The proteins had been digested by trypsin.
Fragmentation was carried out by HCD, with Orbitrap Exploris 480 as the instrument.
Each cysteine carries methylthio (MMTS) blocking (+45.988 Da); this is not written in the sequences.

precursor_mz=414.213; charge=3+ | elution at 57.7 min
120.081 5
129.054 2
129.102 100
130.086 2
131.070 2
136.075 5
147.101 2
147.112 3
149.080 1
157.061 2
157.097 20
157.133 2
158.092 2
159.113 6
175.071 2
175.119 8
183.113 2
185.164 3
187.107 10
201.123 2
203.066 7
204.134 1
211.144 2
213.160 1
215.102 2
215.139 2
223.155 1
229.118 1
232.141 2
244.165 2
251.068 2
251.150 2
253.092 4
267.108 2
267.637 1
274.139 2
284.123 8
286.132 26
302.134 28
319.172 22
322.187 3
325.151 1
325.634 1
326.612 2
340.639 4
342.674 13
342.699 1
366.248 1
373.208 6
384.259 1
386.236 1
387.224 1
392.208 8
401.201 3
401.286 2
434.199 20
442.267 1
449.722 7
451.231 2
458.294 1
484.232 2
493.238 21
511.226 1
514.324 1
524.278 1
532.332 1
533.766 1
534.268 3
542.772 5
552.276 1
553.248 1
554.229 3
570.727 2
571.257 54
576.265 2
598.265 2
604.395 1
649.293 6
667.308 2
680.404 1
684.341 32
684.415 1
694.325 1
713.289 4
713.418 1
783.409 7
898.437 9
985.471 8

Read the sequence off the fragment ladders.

The precursor has m/z 414.213 and charge 3+, which gives a neutral mass of 1239.617 Da.

y series from the C-terminal end, starting value H2O + H+ (19.018):
y1 175.119: +156.101 = R
y2 232.141: +57.022 = G
y3 319.172: +87.031 = S
y4 434.199: +115.027 = D
y5 571.257: +137.058 = H
y6 684.341: +113.084 = L/I
y7 783.409: +99.068 = V
y8 898.437: +115.028 = D
y9 985.471: +87.034 = S
Gap between the last y ion and the whole peptide (MH+): 255.15 = a gap (could be R + V, in either order)

Putting the steps together: (255.15 Da)SDVLHDSGR. This is not a full sequence. Each L may be isoleucine.

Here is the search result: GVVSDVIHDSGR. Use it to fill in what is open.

The gap of 255.15 is GVV, calculated 255.158.
The whole peptide comes to 1239.621 Da, against 1239.617 measured.

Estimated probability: 0.99
Peaks accounted for: a2 = 129.102 | b2 = 157.097 | y1-NH3 = 158.092 | VS-CO internal = 159.113 | SD-CO internal = 175.071 | y1 = 175.119 | VI-CO internal = 185.164 | VS internal = 187.107 | SD internal = 203.066 | VI internal = 213.160 | DV internal = 215.102 | IH-CO internal = 223.155 | y2 = 232.141 | IH internal = 251.150 | HD internal = 253.092 | VSD-H2O internal = 284.123 | y5(2+) = 286.132 | VSD internal = 302.134 | y3 = 319.172 | y6(2+) = 342.674 | y7(2+) = 392.208 | VVSD internal = 401.201 | y4 = 434.199 | y8(2+) = 449.722 | y9-H2O(2+) = 484.232 | y9(2+) = 493.238 | b11(2+) = 533.766 | y10(2+) = 542.772 | y5-H2O = 553.248 | y5-NH3 = 554.229 | y5 = 571.257 | y6-NH3 = 667.308 | y6 = 684.341 | y7 = 783.409 | y8 = 898.437 | y9 = 985.471